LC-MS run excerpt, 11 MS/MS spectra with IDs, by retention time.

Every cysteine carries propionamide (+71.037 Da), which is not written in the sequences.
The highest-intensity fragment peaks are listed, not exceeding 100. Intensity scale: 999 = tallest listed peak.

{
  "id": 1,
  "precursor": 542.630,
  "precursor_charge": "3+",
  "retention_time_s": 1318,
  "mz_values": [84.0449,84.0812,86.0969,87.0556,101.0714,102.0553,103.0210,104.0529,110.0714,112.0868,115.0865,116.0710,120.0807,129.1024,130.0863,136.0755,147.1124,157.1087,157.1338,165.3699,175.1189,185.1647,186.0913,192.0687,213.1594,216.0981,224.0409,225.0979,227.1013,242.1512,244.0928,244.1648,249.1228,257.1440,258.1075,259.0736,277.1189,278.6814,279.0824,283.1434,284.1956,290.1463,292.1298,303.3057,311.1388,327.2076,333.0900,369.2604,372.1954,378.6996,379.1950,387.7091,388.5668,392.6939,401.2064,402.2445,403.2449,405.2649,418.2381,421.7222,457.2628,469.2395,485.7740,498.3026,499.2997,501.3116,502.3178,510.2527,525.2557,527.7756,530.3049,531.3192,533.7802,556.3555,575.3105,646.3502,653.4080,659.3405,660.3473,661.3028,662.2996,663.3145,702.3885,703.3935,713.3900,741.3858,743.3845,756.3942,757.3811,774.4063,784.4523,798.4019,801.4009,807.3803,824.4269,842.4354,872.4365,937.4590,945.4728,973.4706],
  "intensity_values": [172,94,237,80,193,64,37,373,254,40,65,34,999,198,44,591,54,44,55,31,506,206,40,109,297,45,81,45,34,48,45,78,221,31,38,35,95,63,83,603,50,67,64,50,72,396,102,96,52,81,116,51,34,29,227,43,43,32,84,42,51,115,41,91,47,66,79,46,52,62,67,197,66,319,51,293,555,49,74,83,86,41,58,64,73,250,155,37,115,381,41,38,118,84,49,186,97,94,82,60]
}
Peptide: RIVEQDTMPPKGVR (0.99)
Modifications: none | Theoretical neutral mass: 1624.8719 Da | Cleavages seen: 7 of 13 | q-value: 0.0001 | Order not shown by the fragments: R1-V3, Q5-D6, P10-V13
Ion assignments: imm(E-H2O) 84.0449; imm(K-NH3) 84.0812; imm(L/I) 86.0969; imm(Q) 101.0714; imm(E) 102.0553; imm(M) 104.0529; imm(R-NH3) 112.0868; y1-H2O+ 157.1087; y1+ 175.1189; y5++ 278.6814; y6++ 327.2076; b3+ 369.2604; b7++ 421.7222; b4+ 498.3026; y5+ 556.3555; y6+ 653.4080; a6+ 713.3900; b6+ 741.3858; y7+ 784.4523; b7-H2O+ 824.4269; b7+ 842.4354; b8+ 973.4706

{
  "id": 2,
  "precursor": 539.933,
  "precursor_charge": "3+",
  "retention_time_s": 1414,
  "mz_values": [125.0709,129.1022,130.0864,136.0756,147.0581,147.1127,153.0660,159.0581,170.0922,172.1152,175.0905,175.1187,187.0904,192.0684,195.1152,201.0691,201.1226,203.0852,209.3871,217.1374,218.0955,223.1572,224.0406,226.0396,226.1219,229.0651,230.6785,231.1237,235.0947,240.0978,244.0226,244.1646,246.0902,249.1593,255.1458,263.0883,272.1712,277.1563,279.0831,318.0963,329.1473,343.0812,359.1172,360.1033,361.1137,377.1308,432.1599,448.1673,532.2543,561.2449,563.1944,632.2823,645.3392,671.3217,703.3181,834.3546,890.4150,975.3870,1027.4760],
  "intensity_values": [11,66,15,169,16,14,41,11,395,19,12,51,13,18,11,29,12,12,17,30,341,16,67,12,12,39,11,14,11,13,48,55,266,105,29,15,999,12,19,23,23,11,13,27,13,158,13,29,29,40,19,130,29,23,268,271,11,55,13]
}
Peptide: YIADKHNMLGGCPK (0.90)
Modifications: only the fixed ones | Theoretical neutral mass: 1616.7803 Da | Cleavages seen: 7 of 13 | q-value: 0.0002 | Order not shown by the fragments: Y1-I2, A3-K5, N7-M8, G10-C12
Ion assignments: y1-H2O+ 129.1022; y1-NH3+ 130.0864; imm(Y) 136.0756; y1+ 147.1127; y2+ 244.1646; a2+ 249.1593; b2+ 277.1563; y5+ 532.2543; y6+ 645.3392; y12++ 671.3217; y8+ 890.4150; y9+ 1027.4760
Likely co-fragmented peptide: NMMAACDPR (2+), giving y1+ 175.1187; b2+ 246.0902; y2+ 272.1712; b3+ 377.1308; b4+ 448.1673; y4+ 561.2449; y5+ 632.2823; y6+ 703.3181; y7+ 834.3546

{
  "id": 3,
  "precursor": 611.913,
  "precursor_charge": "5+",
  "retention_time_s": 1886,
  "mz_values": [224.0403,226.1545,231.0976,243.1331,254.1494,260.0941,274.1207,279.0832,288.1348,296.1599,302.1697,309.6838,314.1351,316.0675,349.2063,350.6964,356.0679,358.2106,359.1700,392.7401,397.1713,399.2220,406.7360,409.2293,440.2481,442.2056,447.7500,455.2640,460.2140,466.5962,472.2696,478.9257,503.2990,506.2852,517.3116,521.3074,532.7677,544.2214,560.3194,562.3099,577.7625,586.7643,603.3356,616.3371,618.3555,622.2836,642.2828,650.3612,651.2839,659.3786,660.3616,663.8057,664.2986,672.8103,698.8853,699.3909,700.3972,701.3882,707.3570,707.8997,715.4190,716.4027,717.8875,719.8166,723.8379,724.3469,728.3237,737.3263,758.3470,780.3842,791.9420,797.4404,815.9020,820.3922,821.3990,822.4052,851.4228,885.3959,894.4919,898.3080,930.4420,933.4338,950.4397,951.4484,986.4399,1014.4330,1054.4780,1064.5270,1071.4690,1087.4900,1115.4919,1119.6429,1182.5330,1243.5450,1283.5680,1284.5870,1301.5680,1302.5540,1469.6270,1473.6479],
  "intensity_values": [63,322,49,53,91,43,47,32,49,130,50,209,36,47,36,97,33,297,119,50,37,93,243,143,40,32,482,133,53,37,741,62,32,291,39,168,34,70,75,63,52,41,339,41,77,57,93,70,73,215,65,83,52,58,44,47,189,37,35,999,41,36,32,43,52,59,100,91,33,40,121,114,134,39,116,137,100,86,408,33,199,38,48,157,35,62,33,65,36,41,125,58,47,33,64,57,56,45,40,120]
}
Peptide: TAWTENARPSETEPAPPTPKPPPPPPHR (0.99)
Modifications: none | Theoretical neutral mass: 3054.5312 Da | Cleavages seen: 15 of 27 | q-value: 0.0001 | Order not shown by the fragments: T1-W3, E5-R8, P9-E11, P14-A15, P17-T18, P19-K20, P26-R28
Ion assignments: internal PK 226.1545; internal TE 231.0976; internal WT 288.1348; internal PPT 296.1599; y5++ 302.1697; internal PSE 314.1351; y6++ 350.6964; b3+ 359.1700; y7++ 399.2220; y3+ 409.2293; b4-H2O+ 442.2056; y8++ 447.7500; b4+ 460.2140; y13+++ 472.2696; y4+ 506.2852; internal PKPPP 517.3116; internal PPTPK 521.3074; internal PSETE 544.2214; y10++ 560.3194; y5+ 603.3356; internal PPTPKP 618.3555; b11++ 622.2836; y12-H2O++ 650.3612; y12++ 659.3786; b12-H2O++ 663.8057; b12-NH3++ 664.2986; b12++ 672.8103; y13-H2O++ 698.8853; y13-NH3++ 699.3909; y6+ 700.3972; y13++ 707.8997; b13-H2O++ 728.3237; b13++ 737.3263; y15++ 791.9420; y7+ 797.4404; y8+ 894.4919; b8+ 930.4420; y10+ 1119.6429; b13+ 1473.6479

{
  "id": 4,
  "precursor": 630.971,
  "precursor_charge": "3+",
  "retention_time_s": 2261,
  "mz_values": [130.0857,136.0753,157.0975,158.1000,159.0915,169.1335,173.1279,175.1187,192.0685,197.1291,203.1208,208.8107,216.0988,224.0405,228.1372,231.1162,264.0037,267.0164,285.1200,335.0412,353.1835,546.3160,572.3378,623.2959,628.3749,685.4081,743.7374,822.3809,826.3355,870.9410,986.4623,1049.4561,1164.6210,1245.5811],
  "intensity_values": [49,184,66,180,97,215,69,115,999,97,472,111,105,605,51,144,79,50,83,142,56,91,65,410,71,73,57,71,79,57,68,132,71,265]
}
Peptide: MVQSSIPVSGEDDKWGR (0.90)
Modifications: none | Theoretical neutral mass: 1889.8942 Da | Cleavages seen: 5 of 16 | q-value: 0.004 | Order not shown by the fragments: M1-V2, Q3-I6, P7-V8, S9-D13, K14-G16
Ion assignments: imm(W) 159.0915; y1+ 175.1187; a2+ 203.1208; b2+ 231.1162; y4+ 546.3160; y11++ 623.2959; y15-NH3++ 822.3809; y9+ 1049.4561; y11+ 1245.5811

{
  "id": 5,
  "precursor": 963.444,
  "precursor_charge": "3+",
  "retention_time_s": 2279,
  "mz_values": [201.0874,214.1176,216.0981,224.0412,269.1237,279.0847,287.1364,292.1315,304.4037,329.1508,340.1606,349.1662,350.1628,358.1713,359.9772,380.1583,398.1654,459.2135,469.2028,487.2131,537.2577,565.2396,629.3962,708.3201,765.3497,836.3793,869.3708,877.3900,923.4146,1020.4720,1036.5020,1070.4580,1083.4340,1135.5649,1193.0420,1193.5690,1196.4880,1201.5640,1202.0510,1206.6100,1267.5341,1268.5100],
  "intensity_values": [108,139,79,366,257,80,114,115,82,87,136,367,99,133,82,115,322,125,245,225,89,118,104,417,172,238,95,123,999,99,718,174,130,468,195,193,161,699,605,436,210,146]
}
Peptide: GAASAEPGSSNHNSMGNLAVLSQGNTSSSR (0.90)
Modifications: none | Theoretical neutral mass: 2887.3115 Da | Cleavages seen: 11 of 29 | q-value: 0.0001 | Order not shown by the fragments: G1-S4, P7-S14, M15-L18, G24-N25, T26-R30
Ion assignments: internal AE 201.0874; internal SQ 216.0981; b4-H2O+ 269.1237; b4+ 287.1364; b5-H2O+ 340.1606; b5+ 358.1713; b6-H2O+ 469.2028; b6+ 487.2131; y5+ 537.2577; y7+ 708.3201; y8+ 836.3793; b19++ 877.3900; y9+ 923.4146; y10+ 1036.5020; y11+ 1135.5649; y24-NH3++ 1193.0420; y24++ 1201.5640; y12+ 1206.6100; b14+ 1267.5341

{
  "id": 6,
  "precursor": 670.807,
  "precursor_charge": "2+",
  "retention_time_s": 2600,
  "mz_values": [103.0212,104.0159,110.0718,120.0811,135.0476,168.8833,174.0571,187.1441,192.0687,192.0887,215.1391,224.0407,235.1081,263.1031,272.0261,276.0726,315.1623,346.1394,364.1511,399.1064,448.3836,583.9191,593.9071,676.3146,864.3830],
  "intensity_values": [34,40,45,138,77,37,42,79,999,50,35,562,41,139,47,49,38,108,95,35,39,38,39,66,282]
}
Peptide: FDTIGMNAMANR (0.90)
Modifications: none | Theoretical neutral mass: 1339.6013 Da | Cleavages seen: 4 of 11 | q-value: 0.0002 | Order not shown by the fragments: F1-D2, G5-M6, N7-R12
Ion assignments: imm(F) 120.0811; a2+ 235.1081; b2+ 263.1031; b3-H2O+ 346.1394; b3+ 364.1511; y6+ 676.3146; y8+ 864.3830

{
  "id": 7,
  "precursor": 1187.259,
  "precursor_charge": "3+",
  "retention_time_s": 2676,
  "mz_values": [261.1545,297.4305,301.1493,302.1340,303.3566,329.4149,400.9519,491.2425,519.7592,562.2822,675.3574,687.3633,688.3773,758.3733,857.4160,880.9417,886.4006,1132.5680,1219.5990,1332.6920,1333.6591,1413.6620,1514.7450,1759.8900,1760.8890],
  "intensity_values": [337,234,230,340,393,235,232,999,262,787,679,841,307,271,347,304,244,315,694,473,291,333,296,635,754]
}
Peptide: ATEVSKAPEASEAAATQASPTTQLSETQVLATENK (0.90)
Modifications: none | Theoretical neutral mass: 3558.7537 Da | Cleavages seen: 13 of 34 | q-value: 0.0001 | Order not shown by the fragments: A1-E3, V4-A7, P8-A15, Q17-A18, P20-Q23, E26-V29, T32-E33, N34-K35
Ion assignments: y2+ 261.1545; internal ATQ 301.1493; b3+ 302.1340; y4+ 491.2425; y5+ 562.2822; y6+ 675.3574; b7+ 687.3633; b18++ 857.4160; y10+ 1132.5680; y11+ 1219.5990; y12+ 1332.6920; b15+ 1413.6620; b16+ 1514.7450; y16+ 1759.8900; y16+ isotope 1760.8890

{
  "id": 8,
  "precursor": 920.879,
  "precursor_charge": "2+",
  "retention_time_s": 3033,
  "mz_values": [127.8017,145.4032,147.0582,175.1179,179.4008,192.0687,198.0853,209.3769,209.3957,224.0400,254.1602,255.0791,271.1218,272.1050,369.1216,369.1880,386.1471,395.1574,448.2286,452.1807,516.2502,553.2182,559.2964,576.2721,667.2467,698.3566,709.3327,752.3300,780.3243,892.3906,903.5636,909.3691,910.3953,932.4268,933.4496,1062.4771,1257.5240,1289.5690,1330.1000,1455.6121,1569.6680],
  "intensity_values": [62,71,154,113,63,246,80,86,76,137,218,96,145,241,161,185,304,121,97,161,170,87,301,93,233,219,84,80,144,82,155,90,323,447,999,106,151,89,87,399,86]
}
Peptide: CPNPTCENMNFSWR (0.90)
Modifications: only the fixed ones | Theoretical neutral mass: 1839.7491 Da | Cleavages seen: 6 of 13 | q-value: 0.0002 | Order not shown by the fragments: C1-P2, P4-T5, C6-M9, N10-F11, S12-W13
Ion assignments: a1+ 147.0582; y1+ 175.1179; b2+ 272.1050; b3-NH3+ 369.1216; b3+ 386.1471; y3+ 448.2286; y5+ 709.3327; y9+ 1257.5240; y11+ 1455.6121; y12+ 1569.6680

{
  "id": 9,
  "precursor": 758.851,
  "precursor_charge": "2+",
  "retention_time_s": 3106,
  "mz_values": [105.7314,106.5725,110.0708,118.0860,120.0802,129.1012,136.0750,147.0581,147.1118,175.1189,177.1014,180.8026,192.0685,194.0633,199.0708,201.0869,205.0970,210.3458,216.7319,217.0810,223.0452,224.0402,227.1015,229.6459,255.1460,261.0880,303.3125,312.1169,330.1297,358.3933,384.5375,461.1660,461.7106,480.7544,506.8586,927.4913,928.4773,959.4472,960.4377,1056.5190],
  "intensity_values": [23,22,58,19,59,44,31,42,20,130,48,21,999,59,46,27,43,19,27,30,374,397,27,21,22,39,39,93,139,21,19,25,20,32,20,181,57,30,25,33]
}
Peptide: (+42.01)-ASEMEPEVQAIDR (0.90)
Modifications: acetylation on the N-terminus | Theoretical neutral mass: 1515.6875 Da | Cleavages seen: 5 of 12 | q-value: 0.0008 | Order not shown by the fragments: A1-S2, P6-D12
Ion assignments: y1+ 175.1189; b2+ 201.0869; b3-H2O+ 312.1169; b3+ 330.1297; b4+ 461.1660; y8+ 927.4913

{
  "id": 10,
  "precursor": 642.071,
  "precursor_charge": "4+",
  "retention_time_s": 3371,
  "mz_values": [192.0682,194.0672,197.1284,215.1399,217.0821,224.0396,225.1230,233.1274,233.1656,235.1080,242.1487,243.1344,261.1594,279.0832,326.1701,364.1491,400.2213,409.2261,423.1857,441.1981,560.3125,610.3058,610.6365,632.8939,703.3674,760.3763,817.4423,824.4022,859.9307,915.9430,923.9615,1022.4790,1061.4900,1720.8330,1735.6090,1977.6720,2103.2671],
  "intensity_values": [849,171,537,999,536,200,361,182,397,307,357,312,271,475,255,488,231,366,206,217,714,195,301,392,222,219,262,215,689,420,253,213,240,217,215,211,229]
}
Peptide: ELTDFLQAETDKLEDEKSGLQR (0.90)
Modifications: none | Theoretical neutral mass: 2564.2606 Da | Cleavages seen: 6 of 21 | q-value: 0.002 | Order not shown by the fragments: E1-L2, T3-L6, E9-D15, E16-K17, S18-R22
Ion assignments: a2+ 215.1399; b2-H2O+ 225.1230; b2+ 243.1344; b3-H2O+ 326.1701; internal TDF 364.1491; y7-H2O++ 400.2213; y7++ 409.2261; b4-H2O+ 441.1981; y5+ 560.3125; y7+ 817.4423; y14++ 824.4022; y15++ 859.9307; y16++ 923.9615

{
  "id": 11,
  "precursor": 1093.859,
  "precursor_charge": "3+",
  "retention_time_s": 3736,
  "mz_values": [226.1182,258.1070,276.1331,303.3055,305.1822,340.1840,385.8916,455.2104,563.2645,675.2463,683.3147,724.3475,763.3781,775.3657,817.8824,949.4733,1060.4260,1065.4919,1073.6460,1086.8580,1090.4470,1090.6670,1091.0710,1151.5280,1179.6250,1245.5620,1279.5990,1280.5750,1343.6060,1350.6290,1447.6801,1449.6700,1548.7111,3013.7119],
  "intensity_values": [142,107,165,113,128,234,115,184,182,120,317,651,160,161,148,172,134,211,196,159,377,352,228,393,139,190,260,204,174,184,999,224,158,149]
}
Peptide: AQPLEDLDGFQELFQTPAGASDSVTVEESAK (0.90)
Modifications: none | Theoretical neutral mass: 3278.5467 Da | Cleavages seen: 10 of 30 | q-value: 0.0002 | Order not shown by the fragments: A1-E12, L13-Q15, G19-A20, S21-D22, S23-V24, T25-V26, S29-K31
Ion assignments: internal QP 226.1182; internal QE 258.1070; internal FQ 276.1331; y3+ 305.1822; internal PLE 340.1840; internal PLED 455.2104; y5+ 563.2645; y15++ 724.3475; y7+ 763.3781; y9+ 949.4733; y11+ 1151.5280; y13+ 1279.5990; b12+ 1343.6060; y14+ 1350.6290; y15+ 1447.6801; y16+ 1548.7111

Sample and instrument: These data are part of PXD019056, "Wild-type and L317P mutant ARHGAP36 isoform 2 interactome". Origin (species): Mus musculus. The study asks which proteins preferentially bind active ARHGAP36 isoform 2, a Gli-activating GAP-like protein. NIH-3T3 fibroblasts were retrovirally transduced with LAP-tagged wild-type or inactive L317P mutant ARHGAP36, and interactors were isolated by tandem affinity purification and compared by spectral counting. NIH-3T3 cells expressing LAP-tagged ARHGAP36 (24 h post-transduction) lysed; anti-GFP capture, PreScission elution, S-protein agarose purification; on-bead DTT/acrylamide reduction-alkylation and Trypsin/LysC digestion; nanoLC-MS/MS (Q Exactive HF-X or Orbitrap Fusion), Byonic search, spectral counting. The sample: strain: NIH-3T3; material: fibroblast cells; treatment: retroviral transduction of ARHGAP36-LAP; time: 24 hours after transduction; medium: DMEM with 10% calf serum; extract: LAP tandem affinity purification (anti-GFP and S-protein beads), on-bead digest. Proteins were proteolysed with trypsin.